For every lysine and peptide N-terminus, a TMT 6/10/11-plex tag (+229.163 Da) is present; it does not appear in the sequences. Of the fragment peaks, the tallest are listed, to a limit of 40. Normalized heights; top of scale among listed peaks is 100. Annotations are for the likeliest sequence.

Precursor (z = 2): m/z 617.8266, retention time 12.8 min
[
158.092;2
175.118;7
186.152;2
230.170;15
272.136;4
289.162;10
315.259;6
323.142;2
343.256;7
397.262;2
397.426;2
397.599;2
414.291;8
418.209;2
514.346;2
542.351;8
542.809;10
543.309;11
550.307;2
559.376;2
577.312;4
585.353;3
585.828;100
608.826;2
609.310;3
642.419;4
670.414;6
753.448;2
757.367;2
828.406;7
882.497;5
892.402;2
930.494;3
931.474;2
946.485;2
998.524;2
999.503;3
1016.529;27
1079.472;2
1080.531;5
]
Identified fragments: y1 +R at 175.118, y2 +N at 289.162, y3 +E at 418.209, y7 at 892.402, b1 +L at 343.256, b2 +A at 414.291, b3 +Q at 542.351, b4 +Q at 670.414, b6 +M(ox)E at 946.485, y1-NH3 at 158.092, y2-NH3 at 272.136, b5-CH4SO at 753.448, a1 at 315.259, a3 at 514.346, a4 at 642.419, precursor-CH4SO++ at 585.828, precursor-H2O++ at 608.826, precursor-NH3++ at 609.310, tag ion at 230.170
Proposed peptide: LAQQM(ox)ENR
Est. probability: 0.99
Elemental formula: C47[13C]4H88N15[15N]O17S; Precursor mass error: +3.9 ppm; Bond coverage: 7 of 7; Observed mass: 1233.639 Da; Order taken from the database: none

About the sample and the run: Species in the dataset: Homo sapiens and Rattus norvegicus. Protease for the digest: Arg-C. Instrument: Orbitrap Fusion Lumos, HCD.